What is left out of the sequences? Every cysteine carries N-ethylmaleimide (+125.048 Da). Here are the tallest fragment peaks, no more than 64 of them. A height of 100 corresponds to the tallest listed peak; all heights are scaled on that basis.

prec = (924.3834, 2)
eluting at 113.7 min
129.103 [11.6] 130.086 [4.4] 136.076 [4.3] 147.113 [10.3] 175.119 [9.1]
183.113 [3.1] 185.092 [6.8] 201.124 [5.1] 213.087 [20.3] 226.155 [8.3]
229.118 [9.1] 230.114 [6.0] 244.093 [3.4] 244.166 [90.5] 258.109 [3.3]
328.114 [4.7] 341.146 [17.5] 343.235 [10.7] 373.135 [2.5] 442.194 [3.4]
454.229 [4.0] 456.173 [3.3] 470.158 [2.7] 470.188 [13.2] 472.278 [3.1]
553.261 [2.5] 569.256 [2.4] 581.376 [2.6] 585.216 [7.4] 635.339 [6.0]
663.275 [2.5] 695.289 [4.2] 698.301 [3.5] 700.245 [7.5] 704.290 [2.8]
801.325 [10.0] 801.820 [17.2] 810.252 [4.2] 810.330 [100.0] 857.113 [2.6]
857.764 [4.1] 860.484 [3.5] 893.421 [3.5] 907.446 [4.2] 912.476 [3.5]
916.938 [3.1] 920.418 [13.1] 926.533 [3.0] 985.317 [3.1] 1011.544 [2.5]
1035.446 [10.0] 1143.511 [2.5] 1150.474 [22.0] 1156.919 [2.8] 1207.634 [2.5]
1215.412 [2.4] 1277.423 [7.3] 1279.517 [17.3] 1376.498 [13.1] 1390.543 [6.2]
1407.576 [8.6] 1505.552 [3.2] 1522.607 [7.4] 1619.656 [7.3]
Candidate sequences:
1. LDPDQEDDGCYEVPK, 0.99
Modified residues: only the fixed ones
Error: -2.4 ppm
Cleavages seen: 12 of 14
Protein match: SD08167p (RhoGAP15B, Q8T3K2)
Location: 48-62
Explained peaks:
129.103 [11.6] [y1-H2O] 130.086 [4.4] [y1-NH3] 136.076 [4.3] [imm(Y)] 147.113 [10.3] [y1] 175.119 [9.1] [?]
183.113 [3.1] [?] 185.092 [6.8] [int(DP-CO)] 201.124 [5.1] [a2] 213.087 [20.3] [int(DP)] 226.155 [8.3] [y2-H2O]
229.118 [9.1] [b2] 230.114 [6.0] [int(QE-CO)] 244.093 [3.4] [int(DQ)] 244.166 [90.5] [y2] 258.109 [3.3] [int(QE)]
328.114 [4.7] [int(DPD)] 341.146 [17.5] [int(PDQ)] 343.235 [10.7] [y3] 373.135 [2.5] [int(DQE)] 442.194 [3.4] [?]
454.229 [4.0] [?] 456.173 [3.3] [int(DPDQ)] 470.158 [2.7] [?] 470.188 [13.2] [int(PDQE)] 472.278 [3.1] [y4]
553.261 [2.5] [?] 569.256 [2.4] [b5] 581.376 [2.6] [?] 585.216 [7.4] [int(PDQED)] 635.339 [6.0] [y5]
663.275 [2.5] [?] 695.289 [4.2] [y11-H2O²⁺] 698.301 [3.5] [b6] 700.245 [7.5] [int(PDQEDD)] 704.290 [2.8] [y11²⁺]
801.325 [10.0] [y13-H2O²⁺] 801.820 [17.2] [y13-NH3²⁺] 810.252 [4.2] [?] 810.330 [100.0] [y13²⁺] 857.113 [2.6] [?]
857.764 [4.1] [?] 860.484 [3.5] [?] 893.421 [3.5] [?] 907.446 [4.2] [?] 912.476 [3.5] [?]
916.938 [3.1] [?] 920.418 [13.1] [y7] 926.533 [3.0] [?] 985.317 [3.1] [?] 1011.544 [2.5] [?]
1035.446 [10.0] [y8] 1143.511 [2.5] [?] 1150.474 [22.0] [y9] 1156.919 [2.8] [?] 1207.634 [2.5] [?]
1215.412 [2.4] [?] 1277.423 [7.3] [?] 1279.517 [17.3] [y10] 1376.498 [13.1] [b11] 1390.543 [6.2] [y11-NH3]
1407.576 [8.6] [y11] 1505.552 [3.2] [b12] 1522.607 [7.4] [y12] 1619.656 [7.3] [y13]

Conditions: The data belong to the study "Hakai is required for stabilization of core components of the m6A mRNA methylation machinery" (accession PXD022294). The origin of the sample is Drosophila melanogaster. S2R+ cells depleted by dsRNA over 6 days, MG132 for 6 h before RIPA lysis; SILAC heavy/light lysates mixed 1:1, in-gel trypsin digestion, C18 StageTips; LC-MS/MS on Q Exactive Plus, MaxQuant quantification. Recorded for this sample: strain: S2R+; material: cells; genotype: control knockdown (lacZ dsRNA). The proteins were cleaved with trypsin. Instrument used: Q Exactive Plus. Fragmentation used: HCD.